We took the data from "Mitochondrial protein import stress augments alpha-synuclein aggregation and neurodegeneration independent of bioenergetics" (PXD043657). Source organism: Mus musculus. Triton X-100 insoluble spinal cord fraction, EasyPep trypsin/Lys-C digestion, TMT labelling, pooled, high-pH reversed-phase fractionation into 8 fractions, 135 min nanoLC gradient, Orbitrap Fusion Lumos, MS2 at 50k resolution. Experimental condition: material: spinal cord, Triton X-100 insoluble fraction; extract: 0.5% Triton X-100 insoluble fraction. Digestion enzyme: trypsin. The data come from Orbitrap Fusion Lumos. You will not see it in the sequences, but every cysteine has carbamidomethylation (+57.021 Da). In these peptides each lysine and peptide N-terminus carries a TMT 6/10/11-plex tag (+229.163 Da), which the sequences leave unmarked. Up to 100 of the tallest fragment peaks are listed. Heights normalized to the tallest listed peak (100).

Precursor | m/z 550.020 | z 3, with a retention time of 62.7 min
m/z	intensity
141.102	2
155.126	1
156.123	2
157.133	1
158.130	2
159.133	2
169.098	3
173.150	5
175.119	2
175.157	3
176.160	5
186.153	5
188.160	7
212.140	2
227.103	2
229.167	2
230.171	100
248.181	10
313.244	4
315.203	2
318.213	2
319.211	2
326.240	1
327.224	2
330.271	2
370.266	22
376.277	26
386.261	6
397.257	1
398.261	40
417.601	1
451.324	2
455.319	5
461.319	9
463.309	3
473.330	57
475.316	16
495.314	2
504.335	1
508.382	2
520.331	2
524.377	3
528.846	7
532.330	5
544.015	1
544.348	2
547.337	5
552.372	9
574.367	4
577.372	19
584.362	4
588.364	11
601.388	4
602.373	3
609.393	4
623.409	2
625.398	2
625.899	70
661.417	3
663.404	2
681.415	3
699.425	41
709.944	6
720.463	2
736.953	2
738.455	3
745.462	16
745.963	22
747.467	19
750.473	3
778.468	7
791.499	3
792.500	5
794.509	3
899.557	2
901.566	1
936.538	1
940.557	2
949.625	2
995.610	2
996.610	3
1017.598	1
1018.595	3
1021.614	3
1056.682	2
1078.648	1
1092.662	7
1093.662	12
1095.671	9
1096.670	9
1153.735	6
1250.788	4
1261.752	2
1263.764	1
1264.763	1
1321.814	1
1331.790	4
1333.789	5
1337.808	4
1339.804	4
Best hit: PAPPKPEPK [highly likely] or AKPPPEPPK [less likely]
More than one peptide fits the precursor and some of the fragments.
Modifications: only the fixed ones | Chemical formula: C69[13C]12H133N14[15N]3O18 | Theoretical neutral mass: 1647.0328 Da | Intensity explained: 63% | Bonds covered: 8 of 8 | Precursor neutral mass: 1647.038 Da | Stretches of unproven order: none
Peak labels under the best match:
230.171: whole tag
625.899: y7(2+)
473.330: y2
699.425: y4
398.261: b2
376.277: y1
370.266: a2
577.372: y6(2+)
475.316: b5(2+)
588.364: b7(2+)
552.372: internal PPK
778.468: internal PPKPE
528.846: y5(2+)
1153.735: y6
455.319: y2-H2O
584.362: y3-H2O
1250.788: y7
169.098: internal AP
661.417: y8(2+)
681.415: y4-H2O
602.373: y3
495.314: b3
141.102: internal AP-CO
327.224: b1
544.348: p-NH3(3+)
1056.682: y5
949.625: b5
623.409: internal APPK
520.331: y5-NH3(2+)
227.103: internal PE
544.015: p-H2O(3+)
417.601: y7(3+)